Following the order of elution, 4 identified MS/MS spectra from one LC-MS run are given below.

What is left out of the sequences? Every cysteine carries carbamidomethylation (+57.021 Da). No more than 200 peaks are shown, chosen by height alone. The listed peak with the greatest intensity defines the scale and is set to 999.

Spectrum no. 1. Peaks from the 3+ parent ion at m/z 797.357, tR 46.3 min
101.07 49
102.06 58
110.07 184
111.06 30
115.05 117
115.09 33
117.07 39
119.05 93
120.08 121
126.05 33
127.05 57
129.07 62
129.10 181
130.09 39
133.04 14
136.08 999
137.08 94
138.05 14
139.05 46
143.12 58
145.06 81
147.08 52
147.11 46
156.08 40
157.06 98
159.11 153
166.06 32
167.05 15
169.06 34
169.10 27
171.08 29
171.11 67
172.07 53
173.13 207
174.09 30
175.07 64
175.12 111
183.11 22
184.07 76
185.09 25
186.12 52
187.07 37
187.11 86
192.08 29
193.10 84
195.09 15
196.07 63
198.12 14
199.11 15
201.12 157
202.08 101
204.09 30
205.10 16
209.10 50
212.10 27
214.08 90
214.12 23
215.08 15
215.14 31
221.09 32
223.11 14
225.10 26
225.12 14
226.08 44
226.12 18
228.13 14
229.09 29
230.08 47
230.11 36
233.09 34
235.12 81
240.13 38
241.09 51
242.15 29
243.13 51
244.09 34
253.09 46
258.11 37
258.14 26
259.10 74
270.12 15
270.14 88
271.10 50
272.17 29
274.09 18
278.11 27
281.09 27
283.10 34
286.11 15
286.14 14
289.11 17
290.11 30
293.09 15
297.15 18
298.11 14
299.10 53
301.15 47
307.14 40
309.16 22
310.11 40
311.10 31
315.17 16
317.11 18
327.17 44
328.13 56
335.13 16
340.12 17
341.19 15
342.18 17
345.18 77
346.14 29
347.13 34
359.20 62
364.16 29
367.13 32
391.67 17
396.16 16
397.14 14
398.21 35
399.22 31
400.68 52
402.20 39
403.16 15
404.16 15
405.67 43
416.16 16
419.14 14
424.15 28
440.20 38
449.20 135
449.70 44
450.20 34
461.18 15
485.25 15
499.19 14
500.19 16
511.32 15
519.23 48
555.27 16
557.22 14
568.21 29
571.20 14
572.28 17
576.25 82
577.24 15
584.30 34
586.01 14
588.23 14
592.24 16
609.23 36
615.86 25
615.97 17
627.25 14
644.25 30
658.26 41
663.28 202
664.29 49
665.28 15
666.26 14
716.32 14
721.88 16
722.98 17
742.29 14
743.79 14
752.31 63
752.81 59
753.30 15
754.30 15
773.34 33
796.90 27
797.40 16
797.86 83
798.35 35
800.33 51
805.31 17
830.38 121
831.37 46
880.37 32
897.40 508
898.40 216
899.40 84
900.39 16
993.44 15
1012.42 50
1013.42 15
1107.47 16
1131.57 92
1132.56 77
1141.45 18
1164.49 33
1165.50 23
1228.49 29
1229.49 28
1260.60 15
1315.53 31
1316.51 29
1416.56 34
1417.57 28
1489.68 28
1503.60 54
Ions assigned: 102.06 is imm(E) | 110.07 is imm(H) | 133.04 is imm(C(cam)) | 147.08 is a2 | 157.06 is b2-H2O | 175.07 is b2 | 175.12 is y1 | 240.13 is SLG-H2O internal | 258.14 is SLG internal | 270.14 is b3-H2O | 286.14 is GLD internal | 297.15 is NSL-H2O internal | 299.10 is DNS-H2O internal | 315.17 is NSL internal | 317.11 is DNS internal | 327.17 is b4-H2O | 341.19 is y3-H2O | 342.18 is y3-NH3 | 345.18 is b4 | 359.20 is y3 | 391.67 is y7-H2O²⁺ | 399.22 is LGLD internal | 400.68 is y7²⁺ | 402.20 is NSLS internal | 419.14 is SSED internal | 440.20 is y8-H2O²⁺ | 449.20 is y8²⁺ | 449.70 is y8²⁺ 13C | 450.20 is y8²⁺ 13C2 | 519.23 is y4 | 555.27 is b6-H2O | 576.25 is y5 | 658.26 is y12²⁺ | 663.28 is y6 | 664.29 is y6 13C | 743.79 is y14-NH3²⁺ | 752.31 is y14²⁺ | 752.81 is y14²⁺ 13C | 800.33 is y7 | 880.37 is y8-NH3 | 897.40 is y8 | 898.40 is y8 13C | 899.40 is y8 13C2 | 900.39 is y17-H2O²⁺ | 1012.42 is y9 | 1013.42 is y9 13C | 1141.45 is y10 | 1228.49 is y11 | 1229.49 is y11 13C | 1315.53 is y12 | 1416.56 is y13 | 1417.57 is y13 13C | 1503.60 is y14
First choice: SSLGLDNSLSTSSEDPHSGCPSR (confidence 99%)
Bonds covered: 15 of 22

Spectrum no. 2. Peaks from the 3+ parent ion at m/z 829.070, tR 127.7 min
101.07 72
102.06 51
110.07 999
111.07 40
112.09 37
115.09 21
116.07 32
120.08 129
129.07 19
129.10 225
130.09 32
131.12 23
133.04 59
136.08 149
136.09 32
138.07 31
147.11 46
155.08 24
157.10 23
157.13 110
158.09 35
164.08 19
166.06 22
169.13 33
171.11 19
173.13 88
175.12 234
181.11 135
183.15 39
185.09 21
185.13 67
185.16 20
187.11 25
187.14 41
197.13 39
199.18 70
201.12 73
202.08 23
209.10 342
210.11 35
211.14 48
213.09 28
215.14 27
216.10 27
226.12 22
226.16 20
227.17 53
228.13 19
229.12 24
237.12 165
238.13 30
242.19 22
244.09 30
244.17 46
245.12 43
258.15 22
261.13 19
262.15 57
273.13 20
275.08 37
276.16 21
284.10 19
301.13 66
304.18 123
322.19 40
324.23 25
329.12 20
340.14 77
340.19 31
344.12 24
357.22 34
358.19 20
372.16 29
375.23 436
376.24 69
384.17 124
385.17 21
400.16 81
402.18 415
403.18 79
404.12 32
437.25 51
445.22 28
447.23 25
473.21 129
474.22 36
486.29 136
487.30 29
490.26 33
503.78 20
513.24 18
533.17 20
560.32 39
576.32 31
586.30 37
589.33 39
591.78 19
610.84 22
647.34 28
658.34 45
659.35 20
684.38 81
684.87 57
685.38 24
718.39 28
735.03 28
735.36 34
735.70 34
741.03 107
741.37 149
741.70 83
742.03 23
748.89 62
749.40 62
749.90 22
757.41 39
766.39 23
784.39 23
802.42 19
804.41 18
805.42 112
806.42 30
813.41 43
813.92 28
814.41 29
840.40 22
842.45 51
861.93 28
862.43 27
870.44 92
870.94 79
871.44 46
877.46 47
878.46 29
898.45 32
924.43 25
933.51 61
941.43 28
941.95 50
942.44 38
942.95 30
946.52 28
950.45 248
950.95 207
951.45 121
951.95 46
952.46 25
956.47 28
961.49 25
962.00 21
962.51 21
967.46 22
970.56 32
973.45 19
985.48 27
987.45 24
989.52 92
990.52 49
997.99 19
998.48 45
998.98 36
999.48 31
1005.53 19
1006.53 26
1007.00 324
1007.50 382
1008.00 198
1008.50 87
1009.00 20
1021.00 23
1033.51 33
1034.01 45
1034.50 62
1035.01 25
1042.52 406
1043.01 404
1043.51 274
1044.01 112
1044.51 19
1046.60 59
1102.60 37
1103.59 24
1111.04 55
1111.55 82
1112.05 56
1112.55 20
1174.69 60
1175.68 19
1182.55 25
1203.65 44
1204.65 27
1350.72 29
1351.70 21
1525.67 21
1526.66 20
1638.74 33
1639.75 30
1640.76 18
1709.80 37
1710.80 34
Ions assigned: 102.06 is imm(E) | 110.07 is imm(H) | 111.07 is imm(H) 13C | 112.09 is imm(R-NH3) | 120.08 is imm(F) | 133.04 is imm(C(cam)) | 136.08 is imm(Y) | 157.13 is AL-CO internal | 158.09 is y1-NH3 | 173.13 is IS-CO internal | 175.12 is y1 | 181.11 is HA-CO internal | 185.13 is AL internal | 187.14 is TI-CO internal | 197.13 is TI-H2O internal | 201.12 is IS internal | 209.10 is HA internal | 210.11 is HA internal 13C | 215.14 is TI internal | 216.10 is NE-CO internal | 229.12 is DI internal | 237.12 is a2 | 238.13 is a2 13C | 244.09 is NE internal | 245.12 is y2-NH3 | 262.15 is y2 | 273.13 is YH-CO internal | 275.08 is CN internal | 301.13 is YH internal | 322.19 is HAL internal | 357.22 is y3-H2O | 372.16 is YHA internal | 375.23 is y3 | 376.24 is y3 13C | 384.17 is b3-H2O | 385.17 is b3-H2O 13C | 402.18 is b3 | 403.18 is b3 13C | 404.12 is CNE internal | 445.22 is a4 | 473.21 is b4 | 474.22 is b4 13C | 490.26 is y4 | 503.78 is y8²⁺ | 533.17 is CNEE internal | 560.32 is y9²⁺ | 586.30 is b5 | 589.33 is y5 | 610.84 is y10²⁺ | 684.38 is y11²⁺ | 684.87 is y11²⁺ 13C | 685.38 is y11²⁺ 13C2 | 741.03 is y18³⁺ | 741.37 is y18³⁺ 13C | 741.70 is y18³⁺ 13C2 | 742.03 is y18³⁺ 13C3 | 748.89 is y12²⁺ | 749.40 is y12²⁺ 13C | 749.90 is y12²⁺ 13C2 | 804.41 is y13-H2O²⁺ | 813.41 is y13²⁺ | 813.92 is y13²⁺ 13C | 842.45 is y7-NH3 | 861.93 is y14-NH3²⁺ | 862.43 is y14-NH3²⁺ 13C | 870.44 is y14²⁺ | 870.94 is y14²⁺ 13C | 871.44 is y14²⁺ 13C2 | 941.95 is y15-NH3²⁺ | 942.44 is y15-NH3²⁺ 13C | 942.95 is y15-NH3²⁺ 13C2 | 950.45 is y15²⁺ | 950.95 is y15²⁺ 13C | 951.45 is y15²⁺ 13C2 | 951.95 is y15²⁺ 13C3 | 989.52 is y8-NH3 | 990.52 is y8-NH3 13C | 997.99 is y16-H2O²⁺ | 998.48 is b16²⁺ | 998.98 is b16²⁺ 13C | 999.48 is b16²⁺ 13C2 | 1007.00 is y16²⁺ | 1007.50 is y16²⁺ 13C | 1008.00 is y16²⁺ 13C2 | 1008.50 is y16²⁺ 13C3 | 1033.51 is y17-H2O²⁺ | 1034.01 is y17-NH3²⁺ | 1034.50 is y17-NH3²⁺ 13C | 1035.01 is y17-NH3²⁺ 13C2 | 1042.52 is y17²⁺ | 1043.01 is y17²⁺ 13C | 1043.51 is y17²⁺ 13C2 | 1044.01 is y17²⁺ 13C3 | 1102.60 is y9-NH3 | 1111.04 is y18²⁺ | 1111.55 is y18²⁺ 13C | 1112.05 is y18²⁺ 13C2 | 1112.55 is y18²⁺ 13C3 | 1203.65 is y10-NH3 | 1204.65 is y10-NH3 13C | 1350.72 is y11-NH3
First choice: TYHALCNEEFTIFNRVDISR (confidence 99%)
Bonds covered: 16 of 19

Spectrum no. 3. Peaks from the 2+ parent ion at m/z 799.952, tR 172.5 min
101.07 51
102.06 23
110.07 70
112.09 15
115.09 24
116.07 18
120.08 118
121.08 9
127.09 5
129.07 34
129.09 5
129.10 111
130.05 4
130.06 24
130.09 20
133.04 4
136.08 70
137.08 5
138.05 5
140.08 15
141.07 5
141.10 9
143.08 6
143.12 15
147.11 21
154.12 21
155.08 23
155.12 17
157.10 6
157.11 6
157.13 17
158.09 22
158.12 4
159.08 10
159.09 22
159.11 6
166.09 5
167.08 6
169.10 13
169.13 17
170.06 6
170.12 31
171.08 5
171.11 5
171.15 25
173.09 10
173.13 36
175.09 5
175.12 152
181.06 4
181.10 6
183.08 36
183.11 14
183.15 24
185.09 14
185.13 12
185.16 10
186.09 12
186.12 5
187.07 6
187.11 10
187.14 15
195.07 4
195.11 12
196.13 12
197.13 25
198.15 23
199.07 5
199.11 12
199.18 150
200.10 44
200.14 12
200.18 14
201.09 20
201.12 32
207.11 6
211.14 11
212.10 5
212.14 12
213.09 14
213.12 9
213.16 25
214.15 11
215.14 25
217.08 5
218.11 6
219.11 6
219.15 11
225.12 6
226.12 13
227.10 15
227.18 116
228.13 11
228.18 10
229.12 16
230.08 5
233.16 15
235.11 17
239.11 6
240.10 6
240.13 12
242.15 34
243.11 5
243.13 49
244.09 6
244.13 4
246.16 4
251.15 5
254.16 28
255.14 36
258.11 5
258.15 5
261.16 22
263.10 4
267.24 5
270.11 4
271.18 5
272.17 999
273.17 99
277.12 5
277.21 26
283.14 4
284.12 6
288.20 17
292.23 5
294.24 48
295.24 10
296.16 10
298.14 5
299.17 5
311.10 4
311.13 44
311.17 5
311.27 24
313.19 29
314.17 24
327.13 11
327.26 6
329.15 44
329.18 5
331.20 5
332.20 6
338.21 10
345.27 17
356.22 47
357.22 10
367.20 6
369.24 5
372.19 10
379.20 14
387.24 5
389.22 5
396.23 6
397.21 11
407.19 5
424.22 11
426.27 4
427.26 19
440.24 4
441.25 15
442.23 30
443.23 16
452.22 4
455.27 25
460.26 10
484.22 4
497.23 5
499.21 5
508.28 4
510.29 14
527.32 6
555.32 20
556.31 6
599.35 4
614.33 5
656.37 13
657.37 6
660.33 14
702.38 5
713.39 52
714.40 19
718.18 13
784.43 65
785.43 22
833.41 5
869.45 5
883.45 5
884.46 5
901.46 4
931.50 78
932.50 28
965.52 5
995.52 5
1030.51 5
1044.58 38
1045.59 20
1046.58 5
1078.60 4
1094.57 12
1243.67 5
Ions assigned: 101.07 is imm(Q) | 102.06 is imm(E) | 112.09 is imm(R-NH3) | 120.08 is imm(F) | 121.08 is imm(F) 13C | 129.07 is AG internal | 143.12 is GI-CO internal | 157.11 is y1-H2O | 158.09 is y1-NH3 | 171.11 is GI internal | 173.09 is EA-CO internal | 175.12 is y1 | 183.08 is EA-H2O internal | 185.09 is DP-CO internal | 185.16 is IV-CO internal | 186.09 is AGG internal | 199.18 is a2 | 200.10 is AQ internal | 200.18 is a2 13C | 201.09 is EA internal | 213.09 is DP internal | 213.16 is IV internal | 214.15 is QL-CO internal | 215.14 is LE-CO internal | 219.11 is FA internal | 225.12 is LE-H2O internal | 227.18 is b2 | 228.13 is GGI internal | 228.18 is b2 13C | 233.16 is LF-CO internal | 242.15 is QL internal | 243.13 is LE internal | 244.13 is LE internal 13C | 254.16 is y2-H2O | 255.14 is y2-NH3 | 261.16 is LF internal | 272.17 is y2 | 273.17 is y2 13C | 296.16 is LEA-H2O internal | 299.17 is AGGI internal | 311.13 is EAQ-H2O internal | 313.19 is AQL internal | 314.17 is LEA internal | 329.15 is EAQ internal | 332.20 is LFA internal | 338.21 is b3-H2O | 356.22 is b3 | 357.22 is b3 13C | 389.22 is QLF internal | 427.26 is b4 | 442.23 is LEAQ internal | 443.23 is LEAQ internal 13C | 460.26 is AQLF internal | 527.32 is a5 | 555.32 is b5 | 599.35 is y5 | 656.37 is y6 | 657.37 is y6 13C | 713.39 is y7 | 714.40 is y7 13C | 784.43 is y8 | 785.43 is y8 13C | 931.50 is y9 | 932.50 is y9 13C | 1044.58 is y10 | 1045.59 is y10 13C | 1243.67 is y12
First choice: LLEAQLFAGGIVDPR (confidence 99%)
Bonds covered: 11 of 14

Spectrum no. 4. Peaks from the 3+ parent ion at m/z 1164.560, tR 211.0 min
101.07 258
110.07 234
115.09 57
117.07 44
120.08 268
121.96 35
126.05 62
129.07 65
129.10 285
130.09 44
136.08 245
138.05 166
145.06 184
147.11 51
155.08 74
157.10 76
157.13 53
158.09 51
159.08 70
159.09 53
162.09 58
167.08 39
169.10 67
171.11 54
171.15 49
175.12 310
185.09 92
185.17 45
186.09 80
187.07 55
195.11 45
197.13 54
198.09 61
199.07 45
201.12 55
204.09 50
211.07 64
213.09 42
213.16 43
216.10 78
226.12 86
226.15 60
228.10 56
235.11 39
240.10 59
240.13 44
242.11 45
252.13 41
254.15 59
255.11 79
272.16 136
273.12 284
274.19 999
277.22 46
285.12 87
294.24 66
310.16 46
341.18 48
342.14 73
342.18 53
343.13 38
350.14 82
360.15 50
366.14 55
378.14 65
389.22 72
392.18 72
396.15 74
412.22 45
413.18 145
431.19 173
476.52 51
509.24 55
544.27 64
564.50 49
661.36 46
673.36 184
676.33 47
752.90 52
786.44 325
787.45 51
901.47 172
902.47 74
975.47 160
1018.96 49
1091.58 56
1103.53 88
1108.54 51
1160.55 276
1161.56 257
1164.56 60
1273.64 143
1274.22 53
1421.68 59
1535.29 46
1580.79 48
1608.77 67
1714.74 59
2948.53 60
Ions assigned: 101.07 is imm(Q) | 117.07 is a2 | 120.08 is imm(F) | 136.08 is imm(Y) | 145.06 is b2 | 157.10 is SP-CO internal | 158.09 is y1-NH3 | 159.08 is SA internal | 167.08 is SP-H2O internal | 171.11 is LG internal | 175.12 is y1 | 185.09 is SP internal | 186.09 is GQ internal | 187.07 is DA internal | 195.11 is y3²⁺ | 198.09 is QS-H2O internal | 216.10 is QS internal | 226.15 is PK internal | 235.11 is FS internal | 254.15 is SAL-H2O internal | 255.11 is b3-H2O | 272.16 is SAL internal | 273.12 is b3 | 274.19 is y2 | 341.18 is PKD internal | 342.14 is b4-H2O | 343.13 is b4-NH3 | 350.14 is YDA internal | 360.15 is b4 | 389.22 is y3 | 392.18 is LYD internal | 413.18 is b5-H2O | 431.19 is b5 | 544.27 is b6 | 673.36 is y6 | 676.33 is PKDTSF internal | 786.44 is y7 | 787.45 is y7 13C | 901.47 is y8 | 902.47 is y8 13C | 1103.53 is y10 | 1160.55 is y11 | 1161.56 is y11 13C | 1273.64 is y12 | 1608.77 is y15
First choice: SGQSALYDALFSSQSPKDTSFLGSDDIGNIDVR picked at isotope +1 (confidence 90%)
Bonds covered: 15 of 32

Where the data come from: Species: Homo sapiens. Sample conditions: material: peripheral blood mononuclear cells; treatment: inflammatory stimulation; extract: nuclear proteins; method: Q Exactive LC-MS/MS. The proteins underwent trypsin digestion. Fragmentation mode: HCD.